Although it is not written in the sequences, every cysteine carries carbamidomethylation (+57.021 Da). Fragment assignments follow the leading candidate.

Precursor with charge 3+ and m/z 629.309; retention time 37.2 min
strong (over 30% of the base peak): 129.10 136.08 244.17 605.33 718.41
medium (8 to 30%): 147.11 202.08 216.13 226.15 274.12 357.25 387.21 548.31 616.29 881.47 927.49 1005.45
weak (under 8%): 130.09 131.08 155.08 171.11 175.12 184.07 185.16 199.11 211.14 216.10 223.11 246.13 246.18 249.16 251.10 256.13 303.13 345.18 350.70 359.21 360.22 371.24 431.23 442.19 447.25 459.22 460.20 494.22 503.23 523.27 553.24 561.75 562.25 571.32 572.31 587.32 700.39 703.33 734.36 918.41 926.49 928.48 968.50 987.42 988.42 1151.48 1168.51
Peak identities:
| m/z | ion |
|---|---|
| 147.11 | y1 |
| 246.18 | y2 |
| 360.22 | y3 |
| 447.25 | y4 |
| 548.31 | y5 |
| 605.33 | y6 |
| 718.41 | y7 |
| 881.47 | y8 |
| 968.50 | y9 |
| 216.13 | b2 |
| 345.18 | b3 |
| 460.20 | b4 |
| 616.29 | b6 |
| 703.33 | b7 |
| 918.41 | b9 |
| 1005.45 | b10 |
| 503.23 | b10²⁺ |
| 1168.51 | b11 |
| 129.10 | y1-H2O |
| 130.09 | y1-NH3 |
| 587.32 | y6-H2O |
| 700.39 | y7-H2O |
| 350.70 | y7-H2O²⁺ |
| 199.11 | b2-NH3 |
| 442.19 | b4-H2O |
| 987.42 | b10-H2O |
| 988.42 | b10-NH3 |
| 494.22 | b10-H2O²⁺ |
| 1151.48 | b11-NH3 |
| 171.11 | LG internal |
| 184.07 | NS-H2O internal |
| 202.08 | NS internal |
| 216.10 | TN internal |
| 223.11 | SY-CO internal |
| 251.10 | SY internal |
| 303.13 | STN internal |
| 136.08 | Imm-Y |
Putative peptide: SKEN(deam)GVSTNSYLGTSNVK (prob. 0.95)
Mods: deamidation on N4
Chemical formula: C78H128N22O32
Theoretical neutral mass: 1884.9065 Da
Share of listed intensity explained: 61%
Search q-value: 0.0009
Stretches of unproven order: S1-K2, G5-V6, T8-N9

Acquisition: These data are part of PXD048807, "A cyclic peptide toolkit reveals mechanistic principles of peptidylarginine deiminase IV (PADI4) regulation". Material from Mus musculus was analysed. The sample: strain: E14 mouse embryonic stem cells; material: cell lysate; genotype: stable expression of human PADI4; extract: cyclic peptide pull-down. The protein sample was treated with trypsin for digestion. Fragmentation: HCD; instrument: Q Exactive.